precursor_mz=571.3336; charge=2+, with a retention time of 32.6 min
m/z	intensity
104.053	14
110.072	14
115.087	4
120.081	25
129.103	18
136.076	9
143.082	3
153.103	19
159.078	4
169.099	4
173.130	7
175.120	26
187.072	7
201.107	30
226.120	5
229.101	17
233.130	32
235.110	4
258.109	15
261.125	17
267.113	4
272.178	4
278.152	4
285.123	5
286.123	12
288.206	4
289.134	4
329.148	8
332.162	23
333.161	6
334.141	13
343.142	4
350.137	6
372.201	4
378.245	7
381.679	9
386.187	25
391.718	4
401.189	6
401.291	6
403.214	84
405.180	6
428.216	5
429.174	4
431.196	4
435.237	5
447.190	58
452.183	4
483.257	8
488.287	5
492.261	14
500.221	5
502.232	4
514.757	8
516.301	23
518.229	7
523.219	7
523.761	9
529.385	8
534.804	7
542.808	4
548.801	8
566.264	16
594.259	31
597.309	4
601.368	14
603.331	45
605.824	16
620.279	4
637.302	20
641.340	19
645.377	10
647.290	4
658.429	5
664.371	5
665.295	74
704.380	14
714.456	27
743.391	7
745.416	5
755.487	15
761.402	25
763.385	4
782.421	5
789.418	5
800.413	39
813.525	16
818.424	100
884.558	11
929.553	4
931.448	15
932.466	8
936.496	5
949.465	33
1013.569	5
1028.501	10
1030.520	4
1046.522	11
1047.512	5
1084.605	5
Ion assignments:
- 714.456: y6
- 175.120: y1
- 813.525: y7
- 258.109: b3
- 601.368: y5
- 884.558: y8
- 329.148: b4
- 187.072: b2
- 488.287: y4
- 428.216: b5
- 159.078: a2
Suggested sequence: ADAAVILEIAR
Estimated confidence: highly likely, 90%
Could also be: none
Elemental formula: C50H88N14O16; Theoretical neutral mass: 1140.6503 Da; Share of listed intensity explained: 10%; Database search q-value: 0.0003; Protein match: Ketose-bisphosphate aldolase (C3Y92_19605, A0A4P6HPT9); Observed mass: 1140.653 Da

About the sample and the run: Conditions of this sample: material: cells; genotype: wild type; treatment: electron donor: methanol; dose: 20 mM; medium: sulfate basal medium with cobalt and vitamin B12; time: mid-exponential phase. For digestion, trypsin was used. Instrument = Orbitrap Exploris 480; fragmentation = HCD.